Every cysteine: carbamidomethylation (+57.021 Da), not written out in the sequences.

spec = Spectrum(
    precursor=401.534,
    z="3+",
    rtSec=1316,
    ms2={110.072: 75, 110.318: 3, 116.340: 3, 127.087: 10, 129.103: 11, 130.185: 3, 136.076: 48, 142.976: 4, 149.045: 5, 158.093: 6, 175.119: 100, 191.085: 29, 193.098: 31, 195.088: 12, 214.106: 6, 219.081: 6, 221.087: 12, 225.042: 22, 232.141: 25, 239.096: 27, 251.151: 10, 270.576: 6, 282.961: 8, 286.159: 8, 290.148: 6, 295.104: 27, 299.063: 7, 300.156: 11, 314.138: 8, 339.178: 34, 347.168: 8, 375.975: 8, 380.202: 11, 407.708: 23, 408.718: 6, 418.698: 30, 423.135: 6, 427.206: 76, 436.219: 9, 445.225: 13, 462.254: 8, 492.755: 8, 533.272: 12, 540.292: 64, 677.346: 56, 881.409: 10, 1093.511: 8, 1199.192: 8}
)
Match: M(+15.99)AIGHHIHDR
Estimated confidence: 99%
Intensity explained: 56%
Protein's organism: Homo sapiens
Residues the ladder does not order: M1-A2
Fragment ions: H immonium = 110.07, y1-NH3 = 158.09, y1 = 175.12, a2 = 191.09, int(GH) = 195.09, y3^2 = 214.11, b2 = 219.08, int(HI) = 251.15, y2 = 290.15, y5^2 = 339.18, precursor-CH4SO^3 = 380.20, y6^2 = 407.71, y3 = 427.21, y7^2 = 436.22, y4 = 540.29, y5 = 677.35

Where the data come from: Material from Homo sapiens was analysed. Digestion protease: trypsin. Ion dissociation was performed by HCD.